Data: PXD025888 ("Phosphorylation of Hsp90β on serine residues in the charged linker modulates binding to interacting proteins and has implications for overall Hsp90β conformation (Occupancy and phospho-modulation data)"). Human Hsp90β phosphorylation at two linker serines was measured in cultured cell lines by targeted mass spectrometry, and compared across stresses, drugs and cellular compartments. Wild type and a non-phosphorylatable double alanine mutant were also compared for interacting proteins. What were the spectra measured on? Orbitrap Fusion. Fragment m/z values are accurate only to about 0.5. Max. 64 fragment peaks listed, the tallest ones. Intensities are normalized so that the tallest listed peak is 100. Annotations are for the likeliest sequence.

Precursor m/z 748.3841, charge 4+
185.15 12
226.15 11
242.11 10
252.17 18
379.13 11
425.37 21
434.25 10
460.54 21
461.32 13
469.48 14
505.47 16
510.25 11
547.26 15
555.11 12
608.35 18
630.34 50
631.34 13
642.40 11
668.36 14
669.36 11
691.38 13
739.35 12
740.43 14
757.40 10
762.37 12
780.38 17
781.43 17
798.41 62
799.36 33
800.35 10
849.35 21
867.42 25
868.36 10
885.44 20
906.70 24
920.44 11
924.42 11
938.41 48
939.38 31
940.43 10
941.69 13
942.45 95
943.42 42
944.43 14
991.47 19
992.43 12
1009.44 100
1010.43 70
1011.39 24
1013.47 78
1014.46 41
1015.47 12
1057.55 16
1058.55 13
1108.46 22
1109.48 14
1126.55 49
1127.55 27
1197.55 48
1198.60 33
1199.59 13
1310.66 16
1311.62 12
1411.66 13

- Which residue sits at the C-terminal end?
  Lysine, symbol K.

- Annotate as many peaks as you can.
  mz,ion
252.17,y2
434.25,b9^2
505.47,b11^2
608.35,b6
630.34,y6
631.34,y6 13C
762.37,b8-H2O
780.38,b8
781.43,y8-NH3 or b18-H2O^2
798.41,y8
799.36,y8 13C
849.35,b9-H2O
867.42,b9 or y9-H2O
885.44,y9
906.70,y20^2
920.44,b10-H2O
938.41,b10
939.38,b10 13C
942.45,y10
943.42,y10 13C
991.47,y22^2 or b11-H2O
1009.44,b11
1010.43,b11 13C
1013.47,y11
1014.46,y11 13C
1108.46,b12
1109.48,b12 13C
1126.55,y12
1127.55,y12 13C
1197.55,y13
1198.60,y13 13C
1310.66,y14
1311.62,y14 13C
1411.66,y15

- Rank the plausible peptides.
  1. K(+8.01)VDEGAGDSAAVASGGAQTLALAGSPAPSGHPK(+8.01) | firm

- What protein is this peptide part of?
  Opioid growth factor receptor (OGFR, Q9NZT2), residues 460 to 492.

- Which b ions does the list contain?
  b6, b8, b9, b10, b11 and b12.